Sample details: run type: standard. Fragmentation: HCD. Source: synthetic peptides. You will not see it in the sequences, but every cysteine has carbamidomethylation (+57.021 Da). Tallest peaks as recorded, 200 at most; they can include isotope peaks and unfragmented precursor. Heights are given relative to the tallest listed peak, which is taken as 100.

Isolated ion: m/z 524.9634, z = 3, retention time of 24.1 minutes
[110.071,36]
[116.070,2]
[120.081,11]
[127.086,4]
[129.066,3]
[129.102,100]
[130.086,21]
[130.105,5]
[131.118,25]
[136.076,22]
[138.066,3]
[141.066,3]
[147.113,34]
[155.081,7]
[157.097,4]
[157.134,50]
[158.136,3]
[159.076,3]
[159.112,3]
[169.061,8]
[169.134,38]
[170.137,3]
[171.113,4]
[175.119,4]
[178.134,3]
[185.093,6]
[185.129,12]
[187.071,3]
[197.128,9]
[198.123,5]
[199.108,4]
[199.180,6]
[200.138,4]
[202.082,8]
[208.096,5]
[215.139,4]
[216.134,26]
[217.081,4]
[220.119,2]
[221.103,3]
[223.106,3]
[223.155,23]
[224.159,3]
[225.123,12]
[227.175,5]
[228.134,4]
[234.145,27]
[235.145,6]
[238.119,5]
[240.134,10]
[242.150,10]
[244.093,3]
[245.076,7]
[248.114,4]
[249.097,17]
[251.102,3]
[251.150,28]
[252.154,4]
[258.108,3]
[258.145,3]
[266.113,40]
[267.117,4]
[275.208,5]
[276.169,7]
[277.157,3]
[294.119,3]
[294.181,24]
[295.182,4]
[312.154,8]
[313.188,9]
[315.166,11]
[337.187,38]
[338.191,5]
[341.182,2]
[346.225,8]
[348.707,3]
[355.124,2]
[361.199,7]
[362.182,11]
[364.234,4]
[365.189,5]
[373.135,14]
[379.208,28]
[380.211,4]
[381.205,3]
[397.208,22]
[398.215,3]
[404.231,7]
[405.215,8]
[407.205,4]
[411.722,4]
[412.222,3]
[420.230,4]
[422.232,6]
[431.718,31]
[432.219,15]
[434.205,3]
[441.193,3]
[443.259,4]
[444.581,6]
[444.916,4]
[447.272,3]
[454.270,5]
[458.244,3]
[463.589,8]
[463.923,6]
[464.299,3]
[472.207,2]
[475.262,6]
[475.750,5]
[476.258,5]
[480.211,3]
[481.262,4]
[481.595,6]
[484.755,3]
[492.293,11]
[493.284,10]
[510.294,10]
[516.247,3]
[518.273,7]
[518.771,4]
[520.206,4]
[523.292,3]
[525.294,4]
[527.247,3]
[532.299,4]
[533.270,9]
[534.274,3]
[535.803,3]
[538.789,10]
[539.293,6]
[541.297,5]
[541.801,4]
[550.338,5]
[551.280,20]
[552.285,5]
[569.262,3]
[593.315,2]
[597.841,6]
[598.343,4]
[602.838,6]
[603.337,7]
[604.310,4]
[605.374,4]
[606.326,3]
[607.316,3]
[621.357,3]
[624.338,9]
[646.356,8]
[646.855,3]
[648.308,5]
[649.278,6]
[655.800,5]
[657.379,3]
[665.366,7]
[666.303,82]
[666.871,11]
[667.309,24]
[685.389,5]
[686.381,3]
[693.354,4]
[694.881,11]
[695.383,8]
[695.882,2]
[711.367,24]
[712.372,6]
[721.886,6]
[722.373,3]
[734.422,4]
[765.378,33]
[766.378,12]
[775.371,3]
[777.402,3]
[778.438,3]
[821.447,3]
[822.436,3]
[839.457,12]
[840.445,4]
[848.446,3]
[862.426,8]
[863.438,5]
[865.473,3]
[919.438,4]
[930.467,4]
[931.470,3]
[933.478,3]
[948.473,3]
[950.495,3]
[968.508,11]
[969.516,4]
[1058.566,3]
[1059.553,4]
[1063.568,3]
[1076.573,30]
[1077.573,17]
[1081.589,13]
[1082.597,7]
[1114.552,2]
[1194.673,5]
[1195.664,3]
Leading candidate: LQHLLEKSNIYSK 99%
Mods: none
Monoisotopic mass: 1571.8671 Da
Precursor mass error: +0.8 ppm
Bonds covered: 11 of 12
Precursor neutral mass: 1571.868 Da
Order not fixed by the main ion series: L1-Q2
Peak labels: 110.07 -> immonium H, 129.10 -> y1-H2O, 130.09 -> y1-NH3, 130.11 -> y1-H2O M+1, 136.08 -> immonium Y, 147.11 -> y1, 199.11 -> y3^2+, 216.13 -> y2-H2O, 225.12 -> b2-NH3, 234.15 -> y2, 235.15 -> y2 M+1, 242.15 -> b2, 315.17 -> int SNI, 361.20 -> b3-H2O, 362.18 -> b3-NH3, 364.23 -> int HLL, 379.21 -> b3, 380.21 -> b3 M+1, 397.21 -> y3, 398.22 -> y3 M+1, 411.72 -> y7-NH3^2+, 412.22 -> y7-NH3^2+ M+1, 443.26 -> int KSNI, 444.58 -> y11^3+, 444.92 -> y11^3+ M+1, 464.30 -> a4, 475.26 -> b4-NH3, 475.75 -> y8-H2O^2+, 484.76 -> y8^2+, 492.29 -> b4, 510.29 -> y4, 523.29 -> b9-H2O^2+, 532.30 -> b9^2+, 541.30 -> y9^2+, 541.80 -> y9^2+ M+1, 597.84 -> y10^2+, 598.34 -> y10^2+ M+1, 605.37 -> b5, 606.33 -> y5-H2O, 624.34 -> y5, 693.35 -> y6-H2O, 711.37 -> y6, 712.37 -> y6 M+1, 721.89 -> y12-NH3^2+, 734.42 -> b6, 821.45 -> y7-H2O, 822.44 -> y7-NH3, 839.46 -> y7, 950.50 -> y8-H2O, 968.51 -> y8, 969.52 -> y8 M+1, 1081.59 -> y9, 1082.60 -> y9 M+1, 1194.67 -> y10